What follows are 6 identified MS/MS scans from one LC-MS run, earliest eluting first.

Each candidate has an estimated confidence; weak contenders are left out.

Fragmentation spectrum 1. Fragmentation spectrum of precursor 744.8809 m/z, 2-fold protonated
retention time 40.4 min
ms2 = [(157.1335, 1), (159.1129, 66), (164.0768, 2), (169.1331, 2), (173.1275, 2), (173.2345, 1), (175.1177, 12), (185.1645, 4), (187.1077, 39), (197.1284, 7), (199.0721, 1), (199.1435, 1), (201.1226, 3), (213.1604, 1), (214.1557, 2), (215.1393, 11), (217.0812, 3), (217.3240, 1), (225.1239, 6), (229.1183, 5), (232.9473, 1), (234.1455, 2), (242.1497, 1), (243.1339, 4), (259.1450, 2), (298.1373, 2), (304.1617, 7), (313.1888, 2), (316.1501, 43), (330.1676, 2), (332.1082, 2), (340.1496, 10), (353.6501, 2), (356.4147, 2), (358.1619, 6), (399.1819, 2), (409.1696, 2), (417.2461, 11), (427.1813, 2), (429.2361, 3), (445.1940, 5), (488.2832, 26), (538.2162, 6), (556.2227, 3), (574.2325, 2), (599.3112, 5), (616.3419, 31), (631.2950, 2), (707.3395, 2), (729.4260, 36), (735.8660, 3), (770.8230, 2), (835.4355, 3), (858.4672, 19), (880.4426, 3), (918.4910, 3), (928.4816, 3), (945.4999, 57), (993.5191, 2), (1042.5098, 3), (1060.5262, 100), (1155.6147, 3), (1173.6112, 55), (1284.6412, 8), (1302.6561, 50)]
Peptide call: SVELDSELQALER
Reliability: 99%
Could also be: none
Backbone bonds with an ion: 11 of 12
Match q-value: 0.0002
What each peak is:
a2	159.1129
y1	175.1177
b2	187.1077
int(SE-18)	199.0721
int(VE-28)	201.1226
int(LQ-28)	214.1557
int(EL-28)	215.1393
int(SE)	217.0812
int(EL-18)	225.1239
int(VE)	229.1183
int(LQ)	242.1497
int(EL)	243.1339
b3-18	298.1373
y2	304.1617
int(LQA)	313.1888
b3	316.1501
int(SEL)	330.1676
int(DSE)	332.1082
int(ELD-18)	340.1496
int(ELD)	358.1619
y3	417.2461
b4	429.2361
int(ELDS)	445.1940
y4	488.2832
y5-17	599.3112
y5	616.3419
b6	631.2950
y6	729.4260
y7	858.4672
y8-17	928.4816
y8	945.4999
y9-18	1042.5098
y9	1060.5262
y10	1173.6112
y11-18	1284.6412
y11	1302.6561

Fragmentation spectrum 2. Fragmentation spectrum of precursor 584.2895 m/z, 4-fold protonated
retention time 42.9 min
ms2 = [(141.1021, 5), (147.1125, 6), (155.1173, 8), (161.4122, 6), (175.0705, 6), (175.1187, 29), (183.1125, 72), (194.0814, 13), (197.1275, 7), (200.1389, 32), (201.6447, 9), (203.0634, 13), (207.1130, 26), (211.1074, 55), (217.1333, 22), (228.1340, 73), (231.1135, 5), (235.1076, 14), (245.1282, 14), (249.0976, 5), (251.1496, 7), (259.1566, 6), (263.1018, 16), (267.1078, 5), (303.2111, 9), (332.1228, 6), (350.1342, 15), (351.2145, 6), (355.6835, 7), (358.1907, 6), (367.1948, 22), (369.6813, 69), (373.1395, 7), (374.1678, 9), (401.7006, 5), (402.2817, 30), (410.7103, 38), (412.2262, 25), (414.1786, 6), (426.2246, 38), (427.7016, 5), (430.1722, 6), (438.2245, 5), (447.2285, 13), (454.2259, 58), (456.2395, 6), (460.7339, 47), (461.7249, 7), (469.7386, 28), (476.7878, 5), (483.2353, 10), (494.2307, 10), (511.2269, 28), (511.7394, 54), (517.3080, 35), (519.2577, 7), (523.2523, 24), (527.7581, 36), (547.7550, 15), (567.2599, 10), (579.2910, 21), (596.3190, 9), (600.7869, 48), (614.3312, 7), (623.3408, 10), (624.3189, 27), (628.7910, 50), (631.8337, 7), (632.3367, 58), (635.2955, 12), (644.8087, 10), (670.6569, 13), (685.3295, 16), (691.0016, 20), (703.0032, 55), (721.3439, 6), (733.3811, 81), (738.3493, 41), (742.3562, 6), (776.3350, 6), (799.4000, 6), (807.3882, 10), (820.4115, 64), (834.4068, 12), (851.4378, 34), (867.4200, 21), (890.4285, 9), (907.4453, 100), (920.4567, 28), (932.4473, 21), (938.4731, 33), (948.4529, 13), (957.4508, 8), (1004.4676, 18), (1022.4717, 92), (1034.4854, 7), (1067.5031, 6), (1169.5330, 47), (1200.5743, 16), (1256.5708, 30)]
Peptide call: LNPFEHLNLSFDSSTDDVKR
Reliability: 99%
Could also be: none
Backbone bonds with an ion: 17 of 19
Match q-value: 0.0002
What each peak is:
int(SS)	175.0705
y1	175.1187
a2	200.1389
y3^2	201.6447
int(SF-28)	207.1130
b2-17	211.1074
b2	228.1340
int(SF)	235.1076
y6^3	245.1282
int(EH-18)	249.0976
int(HL)	251.1496
y4^2	259.1566
int(FD)	263.1018
int(EH)	267.1078
y2	303.2111
int(SFD-18)	332.1228
int(SFD)	350.1342
y6-18^2	358.1907
y6^2	367.1948
b6^2	369.6813
int(PFE)	374.1678
y7-18^2	401.7006
y3	402.2817
y7^2	410.7103
int(FEH)	414.1786
b7^2	426.2246
y8^2	454.2259
int(EHLN)	494.2307
int(PFEH)	511.2269
y9^2	511.7394
y4	517.3080
y5-18	614.3312
y11^2	628.7910
y5	632.3367
y17^3	670.6569
y12^2	685.3295
y18^3	703.0032
y6	733.3811
b6	738.3493
y13^2	742.3562
y7	820.4115
b7-17	834.4068
b7	851.4378
y15^2	867.4200
y8-17	890.4285
y8	907.4453
b8-17	948.4529
y9-18	1004.4676
y9	1022.4717
y10	1169.5330
y11	1256.5708

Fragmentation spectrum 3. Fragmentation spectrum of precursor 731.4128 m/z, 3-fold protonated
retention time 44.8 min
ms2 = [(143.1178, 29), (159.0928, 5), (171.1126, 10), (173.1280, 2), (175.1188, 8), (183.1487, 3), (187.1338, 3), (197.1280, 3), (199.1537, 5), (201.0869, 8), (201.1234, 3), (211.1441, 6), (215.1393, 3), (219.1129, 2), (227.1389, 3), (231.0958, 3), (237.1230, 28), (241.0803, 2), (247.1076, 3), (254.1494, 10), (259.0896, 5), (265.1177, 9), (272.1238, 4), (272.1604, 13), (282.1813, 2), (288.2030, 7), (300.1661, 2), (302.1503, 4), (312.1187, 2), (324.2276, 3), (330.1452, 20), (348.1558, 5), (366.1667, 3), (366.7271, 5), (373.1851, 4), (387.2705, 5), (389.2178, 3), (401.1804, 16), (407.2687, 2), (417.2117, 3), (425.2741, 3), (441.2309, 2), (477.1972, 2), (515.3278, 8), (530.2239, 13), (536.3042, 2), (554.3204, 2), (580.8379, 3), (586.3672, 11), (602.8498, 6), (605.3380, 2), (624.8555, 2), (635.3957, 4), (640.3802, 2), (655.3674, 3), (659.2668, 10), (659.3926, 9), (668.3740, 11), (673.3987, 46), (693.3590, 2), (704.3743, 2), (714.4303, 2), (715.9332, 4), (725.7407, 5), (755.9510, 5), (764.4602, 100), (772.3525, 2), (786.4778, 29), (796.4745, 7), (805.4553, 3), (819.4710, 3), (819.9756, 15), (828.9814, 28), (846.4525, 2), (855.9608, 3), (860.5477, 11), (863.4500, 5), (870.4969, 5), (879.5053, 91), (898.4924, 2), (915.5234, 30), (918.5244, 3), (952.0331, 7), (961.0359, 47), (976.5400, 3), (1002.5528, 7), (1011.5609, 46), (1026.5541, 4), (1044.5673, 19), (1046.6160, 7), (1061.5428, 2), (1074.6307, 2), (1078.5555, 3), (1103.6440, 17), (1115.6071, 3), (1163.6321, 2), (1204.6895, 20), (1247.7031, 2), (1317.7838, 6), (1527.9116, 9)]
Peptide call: GITYTEPLLTGWKPPLHIR
Reliability: 99%
Could also be: none
Backbone bonds with an ion: 15 of 18
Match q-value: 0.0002
What each peak is:
a2	143.1178
imm W	159.0928
b2	171.1126
y1	175.1188
int(PL-28)	183.1487
int(IT-18)	197.1280
int(PL)	211.1441
int(IT)	215.1393
int(TE)	231.0958
int(TY-28)	237.1230
int(TY-18)	247.1076
b3-18	254.1494
int(TY)	265.1177
b3	272.1604
y2	288.2030
int(PLL)	324.2276
int(TYT-18)	348.1558
int(TYT)	366.1667
y6^2	366.7271
b4-18	417.2117
int(PLLT)	425.2741
int(TEPL)	441.2309
y10^2	602.8498
y5	635.3957
y11^2	659.3926
int(PLLTGW)	668.3740
y12^2	715.9332
parent-17^3	725.7407
y13-17^2	755.9510
y13^2	764.4602
y14-18^2	819.9756
y14^2	828.9814
y7	860.5477
y15-18^2	870.4969
y15^2	879.5053
y16-18^2	952.0331
y16^2	961.0359
y17-18^2	1002.5528
y17^2	1011.5609
y8	1046.6160
y9	1103.6440
y10	1204.6895
y11	1317.7838
y13	1527.9116

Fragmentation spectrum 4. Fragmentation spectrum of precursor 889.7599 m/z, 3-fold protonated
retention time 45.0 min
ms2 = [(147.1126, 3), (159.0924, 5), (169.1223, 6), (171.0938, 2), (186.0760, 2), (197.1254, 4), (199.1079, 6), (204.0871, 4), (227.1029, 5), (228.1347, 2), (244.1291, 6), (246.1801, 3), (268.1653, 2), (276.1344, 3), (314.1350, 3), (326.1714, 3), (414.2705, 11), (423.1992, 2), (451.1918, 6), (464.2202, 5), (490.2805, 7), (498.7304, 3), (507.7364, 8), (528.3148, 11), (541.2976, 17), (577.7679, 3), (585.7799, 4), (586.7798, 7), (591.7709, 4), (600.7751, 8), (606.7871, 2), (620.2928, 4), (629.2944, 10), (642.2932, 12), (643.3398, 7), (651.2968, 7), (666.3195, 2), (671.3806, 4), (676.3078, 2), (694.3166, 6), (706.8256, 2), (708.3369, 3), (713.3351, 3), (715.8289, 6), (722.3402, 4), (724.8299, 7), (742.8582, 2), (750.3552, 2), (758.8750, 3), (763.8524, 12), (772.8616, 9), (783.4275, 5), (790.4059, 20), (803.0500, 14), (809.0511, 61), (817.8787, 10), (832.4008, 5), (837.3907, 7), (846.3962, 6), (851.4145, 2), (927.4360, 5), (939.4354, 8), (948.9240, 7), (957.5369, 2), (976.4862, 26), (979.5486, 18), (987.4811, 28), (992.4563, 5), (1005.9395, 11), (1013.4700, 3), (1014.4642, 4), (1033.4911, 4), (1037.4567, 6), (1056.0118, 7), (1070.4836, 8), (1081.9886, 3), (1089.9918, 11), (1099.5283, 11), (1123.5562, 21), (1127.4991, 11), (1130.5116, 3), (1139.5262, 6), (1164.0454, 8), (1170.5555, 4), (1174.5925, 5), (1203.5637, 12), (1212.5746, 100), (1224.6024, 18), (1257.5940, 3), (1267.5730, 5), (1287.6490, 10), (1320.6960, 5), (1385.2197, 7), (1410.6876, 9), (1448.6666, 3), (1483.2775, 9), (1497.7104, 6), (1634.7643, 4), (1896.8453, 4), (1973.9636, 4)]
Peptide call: SGVPESHPLEHSWTFWFDNPAVK
Reliability: 99%
Could also be: none
Backbone bonds with an ion: 17 of 22
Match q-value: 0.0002
What each peak is:
y1	147.1126
imm W	159.0924
int(PE-28)	199.1079
int(PE)	227.1029
b3	244.1291
y2	246.1801
int(PAV)	268.1653
int(PES)	314.1350
int(VPE)	326.1714
y4	414.2705
int(PESH)	451.1918
y5	528.3148
b11^2	585.7799
b12-18^2	620.2928
b12^2	629.2944
y6	643.3398
a7	666.3195
b7-18	676.3078
b7	694.3166
b13-18^2	713.3351
b13^2	722.3402
int(PLEHSW)	750.3552
b14-18^2	763.8524
b14^2	772.8616
y7	790.4059
y13^2	817.8787
b15-18^2	837.3907
b15^2	846.3962
b16^2	939.4354
y8	976.4862
y16^2	987.4811
b10	1033.4911
y17^2	1056.0118
b18^2	1070.4836
y18^2	1099.5283
y9	1123.5562
b19^2	1127.4991
y19^2	1164.0454
b11	1170.5555
y20-18^2	1203.5637
y20^2	1212.5746
y10	1224.6024
b12	1257.5940
y11	1410.6876
y12	1497.7104
y13	1634.7643
y16	1973.9636

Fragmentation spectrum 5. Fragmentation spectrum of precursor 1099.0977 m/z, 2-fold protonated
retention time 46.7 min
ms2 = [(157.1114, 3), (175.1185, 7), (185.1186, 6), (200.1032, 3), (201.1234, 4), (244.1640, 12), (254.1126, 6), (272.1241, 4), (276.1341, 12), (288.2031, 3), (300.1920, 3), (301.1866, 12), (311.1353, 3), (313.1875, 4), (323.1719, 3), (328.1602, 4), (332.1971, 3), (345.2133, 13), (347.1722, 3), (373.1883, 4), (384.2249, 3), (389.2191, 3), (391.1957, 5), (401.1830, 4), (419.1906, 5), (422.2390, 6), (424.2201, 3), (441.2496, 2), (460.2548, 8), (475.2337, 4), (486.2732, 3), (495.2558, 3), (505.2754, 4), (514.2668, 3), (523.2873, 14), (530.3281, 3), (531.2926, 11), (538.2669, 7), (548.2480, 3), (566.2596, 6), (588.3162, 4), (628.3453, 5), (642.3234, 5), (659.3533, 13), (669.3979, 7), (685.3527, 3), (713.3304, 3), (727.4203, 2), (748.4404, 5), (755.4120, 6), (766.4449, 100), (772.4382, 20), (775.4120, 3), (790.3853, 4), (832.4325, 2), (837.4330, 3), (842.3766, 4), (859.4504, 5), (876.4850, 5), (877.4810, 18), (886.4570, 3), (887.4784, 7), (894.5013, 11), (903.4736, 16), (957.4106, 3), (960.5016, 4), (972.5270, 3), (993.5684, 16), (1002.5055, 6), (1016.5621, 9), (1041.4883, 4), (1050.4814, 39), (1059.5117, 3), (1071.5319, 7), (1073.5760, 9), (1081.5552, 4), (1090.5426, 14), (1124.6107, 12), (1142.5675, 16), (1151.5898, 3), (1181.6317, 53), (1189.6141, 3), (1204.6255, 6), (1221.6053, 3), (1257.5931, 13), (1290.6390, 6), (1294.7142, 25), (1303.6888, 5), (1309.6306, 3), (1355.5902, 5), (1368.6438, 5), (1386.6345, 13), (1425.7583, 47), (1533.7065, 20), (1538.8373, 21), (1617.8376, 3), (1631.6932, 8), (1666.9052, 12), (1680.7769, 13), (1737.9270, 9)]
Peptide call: ALFQAQIMLGMVQPPQVTPK
Reliability: 99%
Could also be: none
Backbone bonds with an ion: 14 of 19
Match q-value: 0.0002
What each peak is:
int(QA)	200.1032
int(VT)	201.1234
y2	244.1640
int(FQ)	276.1341
int(AQI)	313.1875
int(QPP)	323.1719
int(QAQ)	328.1602
b3	332.1971
y3	345.2133
int(FQA)	347.1722
int(QIM)	373.1883
int(LFQ)	389.2191
int(VQPP)	422.2390
b4	460.2548
int(QIML)	486.2732
b5-17	514.2668
int(PPQVT)	523.2873
b5	531.2926
b6-17	642.3234
b6	659.3533
y6	669.3979
y7-18	748.4404
b7-17	755.4120
y7	766.4449
b7	772.4382
y8-18	876.4850
y8-17	877.4810
b8-17	886.4570
y8	894.5013
b8	903.4736
y9	993.5684
b9	1016.5621
b10	1073.5760
y10	1124.6107
y11	1181.6317
b11	1204.6255
y12	1294.7142
b12	1303.6888
y13	1425.7583
y14	1538.8373
y15	1666.9052
y16	1737.9270

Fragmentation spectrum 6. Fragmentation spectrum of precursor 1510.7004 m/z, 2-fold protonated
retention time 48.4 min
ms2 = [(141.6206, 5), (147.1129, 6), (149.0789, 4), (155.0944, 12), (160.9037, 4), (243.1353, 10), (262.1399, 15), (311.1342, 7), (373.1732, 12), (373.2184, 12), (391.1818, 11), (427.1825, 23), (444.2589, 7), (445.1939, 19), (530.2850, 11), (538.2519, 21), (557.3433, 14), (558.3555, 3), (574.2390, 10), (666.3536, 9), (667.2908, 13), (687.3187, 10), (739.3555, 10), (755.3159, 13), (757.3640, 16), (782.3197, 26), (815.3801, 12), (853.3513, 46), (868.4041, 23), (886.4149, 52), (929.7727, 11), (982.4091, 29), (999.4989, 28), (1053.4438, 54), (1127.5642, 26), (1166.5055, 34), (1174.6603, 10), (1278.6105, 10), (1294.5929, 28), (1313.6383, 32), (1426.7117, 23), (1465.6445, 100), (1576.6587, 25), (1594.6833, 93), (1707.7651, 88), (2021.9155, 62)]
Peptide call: IEDSIEQAIQWLEGNQLAEADEFEDK
Reliability: 99%
Could also be: none
Backbone bonds with an ion: 21 of 25
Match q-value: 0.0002
What each peak is:
y1	147.1129
b2	243.1353
y2	262.1399
y3-18	373.1732
y3	391.1818
b4-18	427.1825
b4	445.1939
y4	538.2519
y5	667.2908
b6	687.3187
y6	782.3197
b7	815.3801
y7	853.3513
b8-18	868.4041
b8	886.4149
y8	982.4091
b9	999.4989
y9	1053.4438
b10	1127.5642
y10	1166.5055
y11	1294.5929
b11	1313.6383
b12	1426.7117
y13	1465.6445
y14-18	1576.6587
y14	1594.6833
y15	1707.7651
y17	2021.9155

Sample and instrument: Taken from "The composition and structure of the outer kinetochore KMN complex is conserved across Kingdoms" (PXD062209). The sample material stems from Arabidopsis thaliana. Affinity purification coupled to mass spectrometry in Arabidopsis cell suspension cultures was used to define the composition of the outer kinetochore KMN complex in plants. DSN1, CSM1 (N- and C-terminal GSrhino fusions) and KNL1 (N-terminal fusion) served as baits, each purified in triplicate. Interactors were filtered against a large control AP-MS dataset of non-related baits. Proteolysis was carried out with trypsin. Which instrument? Q Exactive.